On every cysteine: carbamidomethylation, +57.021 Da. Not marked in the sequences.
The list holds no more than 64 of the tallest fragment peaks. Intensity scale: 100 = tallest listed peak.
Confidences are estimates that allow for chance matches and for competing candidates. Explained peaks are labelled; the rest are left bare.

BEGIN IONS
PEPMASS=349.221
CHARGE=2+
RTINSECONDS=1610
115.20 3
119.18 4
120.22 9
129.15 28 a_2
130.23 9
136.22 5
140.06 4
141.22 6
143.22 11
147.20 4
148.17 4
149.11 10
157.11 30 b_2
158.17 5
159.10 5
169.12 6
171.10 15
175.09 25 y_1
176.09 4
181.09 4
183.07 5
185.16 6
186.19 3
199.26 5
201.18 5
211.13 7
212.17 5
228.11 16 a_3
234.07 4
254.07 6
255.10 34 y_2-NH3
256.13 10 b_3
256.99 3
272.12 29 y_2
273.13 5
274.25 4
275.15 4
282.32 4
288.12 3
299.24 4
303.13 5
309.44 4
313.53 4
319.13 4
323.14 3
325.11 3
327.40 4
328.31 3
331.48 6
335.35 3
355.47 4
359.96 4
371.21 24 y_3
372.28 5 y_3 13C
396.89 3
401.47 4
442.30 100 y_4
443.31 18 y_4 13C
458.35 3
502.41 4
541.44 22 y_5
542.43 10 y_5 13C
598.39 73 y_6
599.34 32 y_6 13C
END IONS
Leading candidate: VGVAVPR (high, 99%)
Mods: none
Molecular formula: C31H56N10O8
Calculated mass: 696.4283 Da
Cleavages seen: 6 of 6
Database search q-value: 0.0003
Taxon: Methylorubrum extorquens
Order not fixed by the main ion series: none

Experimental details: Organism of origin: Methylorubrum extorquens PA1. The enzyme used for digestion was trypsin. Instrument and fragmentation method: Orbitrap Fusion, HCD. Fragment m/z values are accurate only to about 0.5.